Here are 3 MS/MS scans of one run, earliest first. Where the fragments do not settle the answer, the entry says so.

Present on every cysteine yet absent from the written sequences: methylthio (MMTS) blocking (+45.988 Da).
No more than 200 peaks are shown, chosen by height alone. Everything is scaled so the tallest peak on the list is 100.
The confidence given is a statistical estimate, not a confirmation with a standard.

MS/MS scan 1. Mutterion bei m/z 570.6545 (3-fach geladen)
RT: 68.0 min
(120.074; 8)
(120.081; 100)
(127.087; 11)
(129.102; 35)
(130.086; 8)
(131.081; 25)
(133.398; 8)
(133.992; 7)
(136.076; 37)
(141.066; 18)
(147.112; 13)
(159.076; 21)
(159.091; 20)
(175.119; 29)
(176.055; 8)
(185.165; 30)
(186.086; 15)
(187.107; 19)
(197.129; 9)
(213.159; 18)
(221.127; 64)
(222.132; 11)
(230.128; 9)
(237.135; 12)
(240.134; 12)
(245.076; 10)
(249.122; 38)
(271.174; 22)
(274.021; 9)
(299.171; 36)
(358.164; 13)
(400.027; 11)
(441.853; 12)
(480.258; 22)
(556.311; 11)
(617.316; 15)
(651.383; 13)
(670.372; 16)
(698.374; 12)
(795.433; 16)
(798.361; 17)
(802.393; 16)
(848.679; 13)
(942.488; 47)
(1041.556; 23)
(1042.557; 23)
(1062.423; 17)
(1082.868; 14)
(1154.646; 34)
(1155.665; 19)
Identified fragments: none
Candidates, best first: unidentified
Measured neutral mass: 1708.942 Da

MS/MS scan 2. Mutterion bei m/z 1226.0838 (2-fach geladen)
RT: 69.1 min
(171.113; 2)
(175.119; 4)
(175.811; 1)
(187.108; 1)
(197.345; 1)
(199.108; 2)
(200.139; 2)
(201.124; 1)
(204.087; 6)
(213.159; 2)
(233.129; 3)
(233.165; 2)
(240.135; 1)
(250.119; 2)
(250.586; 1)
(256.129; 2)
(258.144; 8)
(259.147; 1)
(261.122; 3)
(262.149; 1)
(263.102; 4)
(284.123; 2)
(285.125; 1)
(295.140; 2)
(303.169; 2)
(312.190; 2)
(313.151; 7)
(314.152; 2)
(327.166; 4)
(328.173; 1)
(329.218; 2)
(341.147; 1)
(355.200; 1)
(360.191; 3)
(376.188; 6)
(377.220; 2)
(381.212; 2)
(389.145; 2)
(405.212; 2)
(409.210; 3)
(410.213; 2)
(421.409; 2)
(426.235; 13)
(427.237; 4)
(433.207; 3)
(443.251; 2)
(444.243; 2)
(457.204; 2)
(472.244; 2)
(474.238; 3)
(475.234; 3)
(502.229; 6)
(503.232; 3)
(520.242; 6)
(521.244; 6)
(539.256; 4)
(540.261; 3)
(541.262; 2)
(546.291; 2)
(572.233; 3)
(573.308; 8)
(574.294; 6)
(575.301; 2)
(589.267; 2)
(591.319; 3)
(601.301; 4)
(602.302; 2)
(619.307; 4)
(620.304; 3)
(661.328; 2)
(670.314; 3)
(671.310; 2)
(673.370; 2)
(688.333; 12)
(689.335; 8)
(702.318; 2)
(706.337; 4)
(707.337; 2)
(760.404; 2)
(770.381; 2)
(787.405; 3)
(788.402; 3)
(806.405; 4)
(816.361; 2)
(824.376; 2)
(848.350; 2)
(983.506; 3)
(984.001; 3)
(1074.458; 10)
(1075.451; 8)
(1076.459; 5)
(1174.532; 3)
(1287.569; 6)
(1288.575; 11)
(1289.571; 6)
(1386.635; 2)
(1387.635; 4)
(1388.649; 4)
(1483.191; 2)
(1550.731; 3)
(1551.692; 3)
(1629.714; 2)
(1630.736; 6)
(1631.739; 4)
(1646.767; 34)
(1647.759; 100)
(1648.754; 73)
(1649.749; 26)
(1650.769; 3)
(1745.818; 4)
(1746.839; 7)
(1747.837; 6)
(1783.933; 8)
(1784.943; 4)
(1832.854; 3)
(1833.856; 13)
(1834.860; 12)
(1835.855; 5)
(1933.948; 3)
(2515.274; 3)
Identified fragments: none
Candidates, best first: no confident match
Measured neutral mass: 2450.153 Da

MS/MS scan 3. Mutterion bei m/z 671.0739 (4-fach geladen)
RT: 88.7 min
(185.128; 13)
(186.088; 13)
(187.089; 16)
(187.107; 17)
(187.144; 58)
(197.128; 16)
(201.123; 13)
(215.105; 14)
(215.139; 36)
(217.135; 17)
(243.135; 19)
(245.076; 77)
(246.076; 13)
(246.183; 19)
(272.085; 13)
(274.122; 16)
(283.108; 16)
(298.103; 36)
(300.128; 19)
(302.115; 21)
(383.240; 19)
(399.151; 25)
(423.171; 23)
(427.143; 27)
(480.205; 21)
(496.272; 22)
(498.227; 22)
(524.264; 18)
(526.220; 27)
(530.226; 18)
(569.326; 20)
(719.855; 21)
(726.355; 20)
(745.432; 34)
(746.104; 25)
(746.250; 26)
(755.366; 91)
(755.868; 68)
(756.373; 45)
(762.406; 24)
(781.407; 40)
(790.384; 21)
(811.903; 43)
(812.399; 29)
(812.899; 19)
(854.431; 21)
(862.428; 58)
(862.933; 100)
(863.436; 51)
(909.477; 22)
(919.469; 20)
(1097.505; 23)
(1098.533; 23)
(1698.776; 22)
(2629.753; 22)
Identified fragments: none
Candidates, best first: none found
Measured neutral mass: 2680.266 Da

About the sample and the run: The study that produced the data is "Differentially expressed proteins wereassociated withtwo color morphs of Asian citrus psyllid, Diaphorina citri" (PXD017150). The sample was taken from Diaphorina citri. The study compares protein profiles of blue and non-blue (gray and yellow) color morphs of the Asian citrus psyllid, which differ in flight capacity and in how efficiently they transmit the Huanglongbing-associated bacterium. It also asks how infection with that bacterium changes the abundance of immunity-related proteins in each morph. Whole psyllids cryoground, TCA/acetone precipitation, urea/TEAB resuspension, DTT reduction, MMTS alkylation, trypsin digestion, MCX SPE cleanup; LC-MS/MS on a Q Exactive. Proteins were cut into peptides with trypsin. Run on Q Exactive.